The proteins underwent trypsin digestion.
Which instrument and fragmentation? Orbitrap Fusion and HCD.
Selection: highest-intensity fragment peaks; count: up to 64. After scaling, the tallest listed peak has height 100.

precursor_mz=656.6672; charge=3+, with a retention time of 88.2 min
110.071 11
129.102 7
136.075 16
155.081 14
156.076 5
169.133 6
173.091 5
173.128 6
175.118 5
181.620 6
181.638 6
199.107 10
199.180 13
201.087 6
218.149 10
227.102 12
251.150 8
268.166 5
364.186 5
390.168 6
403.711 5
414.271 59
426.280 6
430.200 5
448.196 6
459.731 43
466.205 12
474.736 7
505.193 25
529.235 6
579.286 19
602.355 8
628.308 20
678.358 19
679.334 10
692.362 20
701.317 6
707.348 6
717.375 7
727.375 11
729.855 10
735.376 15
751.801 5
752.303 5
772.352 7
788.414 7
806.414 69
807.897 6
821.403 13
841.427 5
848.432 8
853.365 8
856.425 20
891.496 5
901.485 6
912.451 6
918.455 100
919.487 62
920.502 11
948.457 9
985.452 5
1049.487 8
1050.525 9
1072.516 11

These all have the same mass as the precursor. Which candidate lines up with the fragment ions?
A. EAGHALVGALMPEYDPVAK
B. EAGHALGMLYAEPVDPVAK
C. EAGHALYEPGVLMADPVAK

Answer: A

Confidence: 0.99
What each peak is:
918.455: y8
806.414: b9
919.487: b10
414.271: y4
459.731: y8²⁺
505.193: PEYD internal
692.362: y6
579.286: b6
678.358: b7
136.075: Imm-Y
735.376: b8
821.403: y7
466.205: b5
227.102: PE internal
110.071: Imm-H
218.149: y2
199.107: PE-CO internal
1050.525: b11
1049.487: y9
129.102: y1-H2O
788.414: b9-H2O
717.375: b8-H2O
701.317: PEYDPV internal
390.168: PEY internal
901.485: b10-H2O
448.196: b5-H2O
201.087: b2
173.091: a2
403.711: b9²⁺
268.166: PVA internal